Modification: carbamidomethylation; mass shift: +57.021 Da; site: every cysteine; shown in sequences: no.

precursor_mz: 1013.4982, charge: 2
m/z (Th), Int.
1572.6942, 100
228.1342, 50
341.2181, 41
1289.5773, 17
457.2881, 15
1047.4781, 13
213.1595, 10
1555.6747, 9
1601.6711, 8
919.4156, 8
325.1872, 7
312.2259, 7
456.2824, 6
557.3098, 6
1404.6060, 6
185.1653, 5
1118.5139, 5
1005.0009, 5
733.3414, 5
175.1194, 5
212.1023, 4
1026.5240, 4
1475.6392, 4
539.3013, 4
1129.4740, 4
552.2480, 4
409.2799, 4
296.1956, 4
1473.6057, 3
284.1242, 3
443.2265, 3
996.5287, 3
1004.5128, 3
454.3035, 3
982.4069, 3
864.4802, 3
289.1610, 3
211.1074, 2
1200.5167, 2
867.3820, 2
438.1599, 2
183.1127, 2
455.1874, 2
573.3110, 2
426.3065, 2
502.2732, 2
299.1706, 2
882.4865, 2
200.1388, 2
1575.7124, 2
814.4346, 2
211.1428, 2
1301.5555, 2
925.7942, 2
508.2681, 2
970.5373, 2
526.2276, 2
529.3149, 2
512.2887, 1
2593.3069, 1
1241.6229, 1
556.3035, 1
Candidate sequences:
1. LNLLPADGNAGAWCANVNR (confident)
Mods: only the fixed ones | Calculated mass: 2024.9850 Da | Backbone bonds with an ion: 14 of 18 | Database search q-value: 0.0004 | From protein: Macrophage mannose receptor 1-like (NEMVEDRAFT_v1g196785, A7RGD7) | Position in protein: 481-499 | Protein's organism: Nematostella vectensis | Neutral mass: 2024.982 Da | Order not shown by the fragments: L1-N2, G8-N9, G11-A12, N16-V17
Fragment ions: 175.1194 (y1), 200.1388 (a2), 211.1074 (b2-NH3), 211.1428 (int LP), 228.1342 (b2), 284.1242 (int PAD), 289.1610 (y2), 341.2181 (b3), 426.3065 (a4), 454.3035 (b4), 455.1874 (int PADGN), 502.2732 (y4), 526.2276 (int PADGNA), 573.3110 (y5), 733.3414 (y6), 919.4156 (y7), 1047.4781 (y9), 1118.5139 (y10), 1289.5773 (y12), 1404.6060 (y13), 1475.6392 (y14), 1555.6747 (y15-NH3), 1572.6942 (y15)

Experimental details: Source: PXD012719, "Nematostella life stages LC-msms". Derived from Nematostella vectensis. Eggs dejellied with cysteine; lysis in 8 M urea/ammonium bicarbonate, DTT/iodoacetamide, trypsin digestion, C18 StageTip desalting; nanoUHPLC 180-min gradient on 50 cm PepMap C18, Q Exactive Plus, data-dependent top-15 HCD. Peptides were produced with trypsin as the protease. The software merged each recognised isotope cluster into one peak at charge 1.